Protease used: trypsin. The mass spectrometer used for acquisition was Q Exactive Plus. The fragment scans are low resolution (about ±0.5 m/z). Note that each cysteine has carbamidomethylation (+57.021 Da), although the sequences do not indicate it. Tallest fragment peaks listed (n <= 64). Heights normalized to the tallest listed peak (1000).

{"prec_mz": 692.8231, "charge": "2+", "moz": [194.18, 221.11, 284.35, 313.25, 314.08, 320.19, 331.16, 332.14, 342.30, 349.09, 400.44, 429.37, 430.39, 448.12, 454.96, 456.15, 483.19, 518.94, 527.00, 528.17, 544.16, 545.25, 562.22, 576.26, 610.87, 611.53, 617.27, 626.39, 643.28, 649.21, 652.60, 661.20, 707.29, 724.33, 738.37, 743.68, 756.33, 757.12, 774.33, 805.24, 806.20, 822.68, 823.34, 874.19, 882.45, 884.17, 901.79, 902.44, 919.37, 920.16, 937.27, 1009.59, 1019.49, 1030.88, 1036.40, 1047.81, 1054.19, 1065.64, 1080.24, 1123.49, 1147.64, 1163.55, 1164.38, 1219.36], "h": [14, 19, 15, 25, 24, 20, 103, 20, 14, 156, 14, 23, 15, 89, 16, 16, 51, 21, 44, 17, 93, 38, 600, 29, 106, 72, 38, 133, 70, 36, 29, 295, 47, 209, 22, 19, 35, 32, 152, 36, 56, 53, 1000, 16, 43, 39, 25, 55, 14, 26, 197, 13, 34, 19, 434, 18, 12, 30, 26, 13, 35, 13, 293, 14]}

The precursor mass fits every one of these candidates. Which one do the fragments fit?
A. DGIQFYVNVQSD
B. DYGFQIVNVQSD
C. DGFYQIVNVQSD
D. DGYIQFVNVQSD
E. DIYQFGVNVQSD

Option C, DGFYQIVNVQSD. b and y ions with a match: 10 for A, 14 for B, 16 for C, 10 for D and 10 for E.

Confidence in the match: 99%
Assignments: y3-H2O 331.16, y3 349.09, y4 448.12, b4 483.19, y5-H2O 544.16, y5 562.22, y6-H2O 643.28, y6 661.20, b6-NH3 707.29, b6 724.33, y7-H2O 756.33, y7 774.33, b7-H2O 805.24, b7 823.34, y8 902.44, b8-H2O 919.37, b8 937.27, b9-NH3 1019.49, b9 1036.40, b10 1164.38